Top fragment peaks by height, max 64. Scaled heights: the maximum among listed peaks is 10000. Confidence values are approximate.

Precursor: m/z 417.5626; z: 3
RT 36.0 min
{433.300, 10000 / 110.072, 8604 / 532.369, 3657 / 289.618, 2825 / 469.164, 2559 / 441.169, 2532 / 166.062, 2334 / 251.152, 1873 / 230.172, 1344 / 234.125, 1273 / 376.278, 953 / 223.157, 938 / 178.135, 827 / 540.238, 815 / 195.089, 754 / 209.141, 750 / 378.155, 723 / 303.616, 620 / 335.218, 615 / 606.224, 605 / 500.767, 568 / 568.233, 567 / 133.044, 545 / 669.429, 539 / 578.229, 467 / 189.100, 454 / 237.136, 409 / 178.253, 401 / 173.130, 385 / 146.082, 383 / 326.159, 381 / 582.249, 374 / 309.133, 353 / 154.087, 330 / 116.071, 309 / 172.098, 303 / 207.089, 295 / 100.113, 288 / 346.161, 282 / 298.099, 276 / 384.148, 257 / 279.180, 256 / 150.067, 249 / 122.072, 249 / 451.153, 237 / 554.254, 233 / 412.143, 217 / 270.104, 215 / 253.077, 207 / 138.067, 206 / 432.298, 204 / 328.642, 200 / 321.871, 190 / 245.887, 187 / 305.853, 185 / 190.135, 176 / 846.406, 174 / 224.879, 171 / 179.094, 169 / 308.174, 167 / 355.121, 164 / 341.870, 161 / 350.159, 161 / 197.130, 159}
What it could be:
1. IHGGGC(cam)HVGK(tmt) (firm, 99%)
PTMs: carbamidomethylation on C6 and a TMT 6/10/11-plex tag on K10
Chemical formula: C50[13C]4H88N17[15N]O14S
Monoisotopic mass: 1249.6553 Da
Mass error: +8.5 ppm
Backbone bonds with an ion: 6 of 9
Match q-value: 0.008
Protein match: UvrB/UvrC protein (Dhaf_0387, B8G1T1)
Protein positions: 106-115
Species: Desulfitobacterium hafniense
Stretches of unproven order: I1-H2, G4-C6
Labelled peaks:
110.072 H immonium
133.044 C(cam) immonium
195.089 internal-HG
209.141 internal-HV-CO
223.157 a2
230.172 intact tag
237.136 internal-HV
251.152 b2
270.104 internal-C(cam)H-CO
298.099 internal-C(cam)H
308.174 b3
309.133 internal-HGGG
335.218 y4 2+
355.121 internal-GC(cam)H
376.278 y1
412.143 internal-GGC(cam)H
433.300 y2
500.767 y8 2+
532.369 y3
554.254 a6
582.249 b6
669.429 y4

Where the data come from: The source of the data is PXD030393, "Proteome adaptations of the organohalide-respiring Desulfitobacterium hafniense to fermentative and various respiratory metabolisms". The sample material stems from Desulfitobacterium hafniense DCB-2. Recorded for this sample: strain: DCB-2; material: cells; extract: OFF-Gel peptide fraction; fraction: 11. Peptides were generated by digestion with trypsin. Instrument used: Orbitrap Fusion Lumos. Fragmentation used: HCD.